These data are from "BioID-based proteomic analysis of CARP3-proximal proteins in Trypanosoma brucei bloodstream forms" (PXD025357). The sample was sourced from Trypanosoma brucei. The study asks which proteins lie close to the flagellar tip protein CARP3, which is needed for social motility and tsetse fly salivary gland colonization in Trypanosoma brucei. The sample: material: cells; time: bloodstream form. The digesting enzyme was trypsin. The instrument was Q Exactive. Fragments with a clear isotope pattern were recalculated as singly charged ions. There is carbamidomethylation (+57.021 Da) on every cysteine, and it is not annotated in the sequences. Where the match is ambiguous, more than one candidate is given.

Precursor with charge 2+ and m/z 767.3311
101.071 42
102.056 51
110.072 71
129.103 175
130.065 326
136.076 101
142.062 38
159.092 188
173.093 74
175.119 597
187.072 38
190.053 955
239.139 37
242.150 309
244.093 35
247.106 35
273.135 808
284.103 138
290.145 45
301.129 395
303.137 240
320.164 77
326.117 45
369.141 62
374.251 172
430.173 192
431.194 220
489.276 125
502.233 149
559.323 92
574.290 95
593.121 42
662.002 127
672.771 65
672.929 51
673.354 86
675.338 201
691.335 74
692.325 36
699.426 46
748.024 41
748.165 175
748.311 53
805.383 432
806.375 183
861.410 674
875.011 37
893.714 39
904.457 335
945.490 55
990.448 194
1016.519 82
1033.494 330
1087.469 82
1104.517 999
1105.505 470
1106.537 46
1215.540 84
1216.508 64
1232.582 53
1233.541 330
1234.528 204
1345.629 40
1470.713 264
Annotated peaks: 175.12 is y1, 290.15 is y2, 574.29 is y5, 675.34 is y6, 861.41 is y8, 990.45 is y9, 1233.54 is y11, 301.13 is b2, 430.17 is b3, 1087.47 is y10-NH3, 1216.51 is y11-NH3, 284.10 is b2-NH3, 273.14 is a2, 102.06 is E immonium, 159.09 is W immonium
Sequence: NWENEGETNAVDR
P(correct): 99%
Mods: none
Formula: C62H92N20O26
Calculated mass: 1532.6492 Da
Share of listed intensity explained: 34%
Bond coverage: 8 of 12
From protein: Fibronectin type-III domain-containing protein (Tb09.160.0650, Q38FX4)
Residues: 1434-1446
Measured neutral mass: 1532.648 Da
Order taken from the database: N1-W2, G6-E7, N9-V11